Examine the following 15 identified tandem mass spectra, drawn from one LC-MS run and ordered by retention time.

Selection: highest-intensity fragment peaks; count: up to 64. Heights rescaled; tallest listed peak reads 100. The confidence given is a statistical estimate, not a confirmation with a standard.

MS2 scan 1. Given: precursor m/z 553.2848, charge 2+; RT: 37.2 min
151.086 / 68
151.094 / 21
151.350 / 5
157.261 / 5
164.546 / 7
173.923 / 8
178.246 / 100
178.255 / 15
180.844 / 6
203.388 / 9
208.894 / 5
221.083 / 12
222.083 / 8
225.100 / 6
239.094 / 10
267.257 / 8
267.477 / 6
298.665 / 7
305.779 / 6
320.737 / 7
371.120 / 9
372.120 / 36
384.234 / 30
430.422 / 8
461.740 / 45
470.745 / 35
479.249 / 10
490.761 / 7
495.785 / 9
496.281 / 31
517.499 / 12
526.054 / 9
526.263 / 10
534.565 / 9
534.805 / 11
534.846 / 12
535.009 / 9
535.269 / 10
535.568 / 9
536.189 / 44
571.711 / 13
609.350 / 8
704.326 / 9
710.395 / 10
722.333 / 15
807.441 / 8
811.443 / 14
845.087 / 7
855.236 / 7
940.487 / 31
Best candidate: RINPQTTEF
Probability: 99%
Intensity explained: 25%
What each peak is: 384.234 is b3 | 461.740 is b8-H2O++ | 470.745 is b8++ | 609.350 is b5 | 704.326 is y6-H2O | 710.395 is b6 | 722.333 is y6 | 811.443 is b7 | 940.487 is b8

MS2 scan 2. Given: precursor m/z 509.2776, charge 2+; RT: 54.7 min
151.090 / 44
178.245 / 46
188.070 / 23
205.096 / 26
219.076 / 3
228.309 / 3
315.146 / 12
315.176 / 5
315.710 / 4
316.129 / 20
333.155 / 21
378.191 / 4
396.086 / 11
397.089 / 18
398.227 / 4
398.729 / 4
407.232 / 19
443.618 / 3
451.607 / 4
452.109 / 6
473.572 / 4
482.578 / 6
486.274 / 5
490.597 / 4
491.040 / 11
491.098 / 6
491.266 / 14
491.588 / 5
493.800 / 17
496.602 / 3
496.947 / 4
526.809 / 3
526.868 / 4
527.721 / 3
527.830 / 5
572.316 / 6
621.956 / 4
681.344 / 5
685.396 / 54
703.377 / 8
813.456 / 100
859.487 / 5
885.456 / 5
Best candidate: GTRSGLIQW
Probability: 99%
Intensity explained: 49%
What each peak is: 205.096 is y1 | 315.146 is y2-H2O | 315.176 is b3 | 316.129 is y2-NH3 | 333.155 is y2 | 398.227 is b8-H2O++ | 398.729 is b8-H2O++ M+1 | 407.232 is b8++ | 572.316 is b6 | 685.396 is b7 | 703.377 is y6 | 813.456 is b8

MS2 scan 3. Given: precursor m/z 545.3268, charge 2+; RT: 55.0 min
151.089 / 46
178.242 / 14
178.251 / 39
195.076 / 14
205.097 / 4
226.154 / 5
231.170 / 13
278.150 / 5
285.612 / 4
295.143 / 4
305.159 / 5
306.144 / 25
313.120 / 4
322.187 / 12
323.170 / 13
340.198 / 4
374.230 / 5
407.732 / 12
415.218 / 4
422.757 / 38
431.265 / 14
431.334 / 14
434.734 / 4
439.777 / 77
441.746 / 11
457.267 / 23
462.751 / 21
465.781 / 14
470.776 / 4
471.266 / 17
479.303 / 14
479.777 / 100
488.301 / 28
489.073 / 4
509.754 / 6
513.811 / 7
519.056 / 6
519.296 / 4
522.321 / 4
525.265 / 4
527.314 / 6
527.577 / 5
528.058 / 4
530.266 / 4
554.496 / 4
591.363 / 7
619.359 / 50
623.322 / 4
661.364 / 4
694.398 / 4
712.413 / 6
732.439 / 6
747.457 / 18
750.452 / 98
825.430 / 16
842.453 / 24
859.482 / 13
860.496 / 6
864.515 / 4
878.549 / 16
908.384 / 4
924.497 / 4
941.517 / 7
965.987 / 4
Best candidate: NPKPKFFVL
Probability: 99%
Intensity explained: 54%
What each peak is: 195.076 is b2-NH3 | 226.154 is internal PK | 231.170 is y2 | 295.143 is internal FF | 322.187 is b3-H2O | 323.170 is b3-NH3 | 340.198 is b3 | 431.265 is y7-NH3++ | 439.777 is y7++ | 470.776 is b8-H2O++ | 471.266 is b8-NH3++ | 479.777 is b8++ | 488.301 is y8++ | 619.359 is internal PKFFV | 694.398 is b6-H2O | 712.413 is b6 | 750.452 is y6 | 842.453 is b7-NH3 | 859.482 is b7 | 878.549 is y7 | 941.517 is b8-NH3

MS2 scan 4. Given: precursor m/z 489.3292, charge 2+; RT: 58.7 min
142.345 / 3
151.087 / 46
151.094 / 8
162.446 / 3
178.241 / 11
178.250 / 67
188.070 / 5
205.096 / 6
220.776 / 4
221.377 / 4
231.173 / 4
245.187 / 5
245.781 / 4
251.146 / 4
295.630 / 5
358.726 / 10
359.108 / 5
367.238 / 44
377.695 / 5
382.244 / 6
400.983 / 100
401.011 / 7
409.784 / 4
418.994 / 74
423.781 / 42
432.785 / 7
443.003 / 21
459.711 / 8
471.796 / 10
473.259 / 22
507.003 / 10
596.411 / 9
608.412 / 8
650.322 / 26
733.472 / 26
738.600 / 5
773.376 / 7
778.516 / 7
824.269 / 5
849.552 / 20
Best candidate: KAAVLLHLL
Probability: 99%
Intensity explained: 26%
What each peak is: 245.187 is y2 | 358.726 is b7-NH3++ | 367.238 is b7++ | 382.244 is y3 | 423.781 is b8++ | 596.411 is b6 | 608.412 is y5 | 733.472 is b7 | 778.516 is y7 | 849.552 is y8

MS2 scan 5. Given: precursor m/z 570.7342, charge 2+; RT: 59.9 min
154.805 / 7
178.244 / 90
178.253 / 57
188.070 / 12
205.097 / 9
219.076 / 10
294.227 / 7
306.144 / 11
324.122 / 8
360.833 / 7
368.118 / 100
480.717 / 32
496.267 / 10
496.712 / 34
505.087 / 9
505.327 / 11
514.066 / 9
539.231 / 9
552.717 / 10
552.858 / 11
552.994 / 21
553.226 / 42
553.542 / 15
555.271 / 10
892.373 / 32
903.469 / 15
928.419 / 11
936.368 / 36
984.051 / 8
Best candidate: M[Oxidation]TNGFHMTW
Probability: 90%
Intensity explained: 14%
What each peak is: 205.097 is y1 | 306.144 is y2 | 892.373 is y7 | 936.368 is b8

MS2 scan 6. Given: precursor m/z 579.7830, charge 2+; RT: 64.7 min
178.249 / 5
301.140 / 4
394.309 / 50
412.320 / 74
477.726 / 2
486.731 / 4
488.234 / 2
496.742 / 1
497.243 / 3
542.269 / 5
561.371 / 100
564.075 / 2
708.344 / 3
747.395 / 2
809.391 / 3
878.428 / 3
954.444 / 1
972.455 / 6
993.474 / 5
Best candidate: SVYTWREAF
Probability: 90%
Intensity explained: 11%
What each peak is: 477.726 is y7-H2O++ | 486.731 is y7++ | 488.234 is b8-H2O++ | 497.243 is b8++ | 708.344 is y5 | 809.391 is y6 | 954.444 is y7-H2O | 972.455 is y7 | 993.474 is b8

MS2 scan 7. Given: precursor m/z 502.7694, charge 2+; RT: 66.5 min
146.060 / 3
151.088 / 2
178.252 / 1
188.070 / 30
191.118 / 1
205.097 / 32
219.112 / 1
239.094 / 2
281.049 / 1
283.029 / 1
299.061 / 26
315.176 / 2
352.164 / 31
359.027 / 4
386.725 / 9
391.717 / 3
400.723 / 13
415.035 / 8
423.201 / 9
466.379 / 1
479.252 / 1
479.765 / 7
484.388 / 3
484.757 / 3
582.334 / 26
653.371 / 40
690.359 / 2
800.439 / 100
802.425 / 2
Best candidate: ASRGPIAFW
Probability: 99%
Intensity explained: 71%
What each peak is: 191.118 is internal AF-CO | 205.097 is y1 | 219.112 is internal AF | 315.176 is b3 | 352.164 is y2 | 391.717 is b8-H2O++ | 400.723 is b8++ | 423.201 is y3 | 582.334 is b6 | 653.371 is b7 | 690.359 is y6 | 800.439 is b8

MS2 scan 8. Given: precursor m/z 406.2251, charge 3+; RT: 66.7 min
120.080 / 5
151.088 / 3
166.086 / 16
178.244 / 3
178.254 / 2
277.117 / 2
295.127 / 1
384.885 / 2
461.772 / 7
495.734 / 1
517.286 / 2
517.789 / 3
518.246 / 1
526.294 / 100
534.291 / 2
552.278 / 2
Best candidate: KLYEKFLEF
Probability: 90%
Intensity explained: 91%
What each peak is: 120.080 is immonium F | 166.086 is y1 | 277.117 is y2-H2O | 295.127 is y2 | 461.772 is b7++ | 517.286 is b8-H2O++ | 517.789 is b8-H2O++ M+1 | 526.294 is b8++ | 534.291 is b4

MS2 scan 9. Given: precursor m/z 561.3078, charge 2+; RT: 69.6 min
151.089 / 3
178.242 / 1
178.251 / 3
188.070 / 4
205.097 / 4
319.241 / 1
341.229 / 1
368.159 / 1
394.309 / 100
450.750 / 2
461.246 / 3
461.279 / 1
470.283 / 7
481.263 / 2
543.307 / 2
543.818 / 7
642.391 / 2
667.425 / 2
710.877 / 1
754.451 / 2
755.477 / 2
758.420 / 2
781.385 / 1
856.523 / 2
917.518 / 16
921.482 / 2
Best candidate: ALRVLNSYW
Probability: 99%
Intensity explained: 17%
What each peak is: 205.097 is y1 | 341.229 is b3 | 368.159 is y2 | 450.750 is b8-NH3++ | 667.425 is b6 | 754.451 is b7 | 781.385 is y6 | 917.518 is b8
Likely also present: RTITAVLTTF (2+), giving 481.263 is y4 | 642.391 is b6 | 755.477 is b7 | 856.523 is b8

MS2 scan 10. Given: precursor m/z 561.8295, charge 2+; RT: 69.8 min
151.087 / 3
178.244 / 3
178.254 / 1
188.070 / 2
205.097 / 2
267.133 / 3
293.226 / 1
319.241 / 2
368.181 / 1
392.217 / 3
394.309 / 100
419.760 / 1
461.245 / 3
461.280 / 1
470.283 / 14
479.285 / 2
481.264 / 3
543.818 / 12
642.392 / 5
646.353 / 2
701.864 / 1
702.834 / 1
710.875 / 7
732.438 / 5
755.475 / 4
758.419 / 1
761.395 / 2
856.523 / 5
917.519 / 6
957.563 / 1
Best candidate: RTITAVLTTF
Probability: 90%
Intensity explained: 20%
What each peak is: 267.133 is y2 | 368.181 is y3 | 419.760 is b8-H2O++ | 470.283 is b9-H2O++ | 479.285 is b9++ | 481.264 is y4 | 642.392 is b6 | 755.475 is b7 | 856.523 is b8 | 957.563 is b9

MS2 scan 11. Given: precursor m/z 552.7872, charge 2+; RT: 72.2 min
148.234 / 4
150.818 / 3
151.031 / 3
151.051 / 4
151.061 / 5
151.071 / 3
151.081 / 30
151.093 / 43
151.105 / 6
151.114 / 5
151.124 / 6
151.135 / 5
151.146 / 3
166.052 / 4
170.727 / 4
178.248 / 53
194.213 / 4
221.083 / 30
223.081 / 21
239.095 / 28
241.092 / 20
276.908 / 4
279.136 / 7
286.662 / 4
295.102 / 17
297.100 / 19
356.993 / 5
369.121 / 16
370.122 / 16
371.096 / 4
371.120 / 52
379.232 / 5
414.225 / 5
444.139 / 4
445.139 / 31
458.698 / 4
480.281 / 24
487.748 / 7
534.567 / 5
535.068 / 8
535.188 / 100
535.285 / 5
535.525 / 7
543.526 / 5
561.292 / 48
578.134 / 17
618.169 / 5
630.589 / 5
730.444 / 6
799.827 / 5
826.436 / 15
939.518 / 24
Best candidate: RAWFPPAIM[Oxidation]
Probability: 90%
Intensity explained: 17%
What each peak is: 166.052 is y1 | 279.136 is y2 | 414.225 is b3 | 480.281 is y5-CH4SO | 561.292 is b4 | 826.436 is b7 | 939.518 is b8

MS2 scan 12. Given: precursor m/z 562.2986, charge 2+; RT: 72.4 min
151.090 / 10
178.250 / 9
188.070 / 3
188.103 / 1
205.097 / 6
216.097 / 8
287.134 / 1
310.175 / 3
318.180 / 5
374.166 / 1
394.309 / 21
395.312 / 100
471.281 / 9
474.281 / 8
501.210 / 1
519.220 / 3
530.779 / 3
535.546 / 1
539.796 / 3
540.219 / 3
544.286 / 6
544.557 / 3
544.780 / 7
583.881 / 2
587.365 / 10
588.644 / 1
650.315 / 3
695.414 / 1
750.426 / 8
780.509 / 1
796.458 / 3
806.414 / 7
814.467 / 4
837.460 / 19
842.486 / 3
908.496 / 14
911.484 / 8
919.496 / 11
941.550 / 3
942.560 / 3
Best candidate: NTASYLRLW
Probability: 99%
Intensity explained: 33%
What each peak is: 188.103 is a2 | 205.097 is y1 | 216.097 is b2 | 287.134 is b3 | 318.180 is y2 | 374.166 is b4 | 474.281 is y3 | 519.220 is b5-H2O | 587.365 is y4 | 650.315 is b6 | 750.426 is y5 | 806.414 is b7 | 837.460 is y6 | 908.496 is y7 | 919.496 is b8
Likely also present: VLDPYLLKY (2+), giving 310.175 is y2 | 796.458 is y6 | 814.467 is b7 | 911.484 is y7 | 942.560 is b8

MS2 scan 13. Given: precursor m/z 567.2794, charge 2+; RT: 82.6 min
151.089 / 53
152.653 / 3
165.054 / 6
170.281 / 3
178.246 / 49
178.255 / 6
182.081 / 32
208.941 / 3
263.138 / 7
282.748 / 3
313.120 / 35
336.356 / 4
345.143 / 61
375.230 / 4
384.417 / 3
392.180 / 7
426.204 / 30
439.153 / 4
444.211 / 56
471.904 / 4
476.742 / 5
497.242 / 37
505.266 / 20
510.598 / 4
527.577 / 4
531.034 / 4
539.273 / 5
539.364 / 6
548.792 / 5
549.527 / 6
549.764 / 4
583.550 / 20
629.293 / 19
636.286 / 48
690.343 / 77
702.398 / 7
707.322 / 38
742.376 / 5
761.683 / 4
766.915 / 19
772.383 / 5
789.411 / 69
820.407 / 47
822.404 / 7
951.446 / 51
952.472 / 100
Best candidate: YLDIGQVYY
Probability: 99%
Intensity explained: 46%
What each peak is: 182.081 is y1 | 263.138 is internal VY | 345.143 is y2 | 392.180 is b3 | 444.211 is y3 | 505.266 is b4 | 629.293 is y5 | 690.343 is b6 | 742.376 is y6 | 772.383 is b7-NH3 | 789.411 is b7 | 952.472 is b8
Likely also present: YTELEAIMY (2+), giving 313.120 is y2 | 426.204 is y3 | 497.242 is y4 | 636.286 is b5 | 707.322 is b6 | 820.407 is b7 | 951.446 is b8

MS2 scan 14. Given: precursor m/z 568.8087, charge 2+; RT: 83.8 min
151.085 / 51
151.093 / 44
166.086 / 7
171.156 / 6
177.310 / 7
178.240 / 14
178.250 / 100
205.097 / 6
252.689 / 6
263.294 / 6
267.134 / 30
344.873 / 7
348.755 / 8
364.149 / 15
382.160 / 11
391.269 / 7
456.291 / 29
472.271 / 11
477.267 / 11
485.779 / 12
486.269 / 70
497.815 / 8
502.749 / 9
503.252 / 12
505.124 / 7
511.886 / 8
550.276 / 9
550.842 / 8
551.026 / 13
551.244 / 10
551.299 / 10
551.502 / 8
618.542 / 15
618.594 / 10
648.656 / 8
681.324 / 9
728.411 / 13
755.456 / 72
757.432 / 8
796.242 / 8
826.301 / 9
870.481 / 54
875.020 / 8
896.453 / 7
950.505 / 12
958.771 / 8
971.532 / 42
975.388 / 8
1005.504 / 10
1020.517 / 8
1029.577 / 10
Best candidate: VSLRLWDTF
Probability: 99%
Intensity explained: 42%
What each peak is: 166.086 is y1 | 267.134 is y2 | 364.149 is y3-H2O | 382.160 is y3 | 456.291 is b4 | 477.267 is b8-H2O++ | 486.269 is b8++ | 681.324 is y5 | 755.456 is b6 | 870.481 is b7 | 950.505 is y7 | 971.532 is b8 | 1020.517 is y8-NH3

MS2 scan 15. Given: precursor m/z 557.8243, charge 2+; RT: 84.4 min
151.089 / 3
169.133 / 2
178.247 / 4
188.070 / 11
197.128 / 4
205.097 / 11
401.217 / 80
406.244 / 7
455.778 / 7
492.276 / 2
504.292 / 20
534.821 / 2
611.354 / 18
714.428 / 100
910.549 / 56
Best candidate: RTFVPIPVW
Probability: 99%
Intensity explained: 93%
What each peak is: 169.133 is internal VP-CO | 197.128 is internal VP | 205.097 is y1 | 401.217 is y3 | 406.244 is b7++ | 455.778 is b8++ | 504.292 is b4 | 611.354 is y5 | 714.428 is b6 | 910.549 is b8

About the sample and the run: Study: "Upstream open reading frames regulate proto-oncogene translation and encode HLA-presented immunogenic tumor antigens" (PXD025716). Sample: Homo sapiens. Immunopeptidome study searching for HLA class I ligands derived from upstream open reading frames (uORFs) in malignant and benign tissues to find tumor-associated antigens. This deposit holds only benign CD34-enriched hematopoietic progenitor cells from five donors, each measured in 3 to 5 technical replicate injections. The peptides under study were measured in the absence of a protease digestion step. MS2 fragmentation method: CID.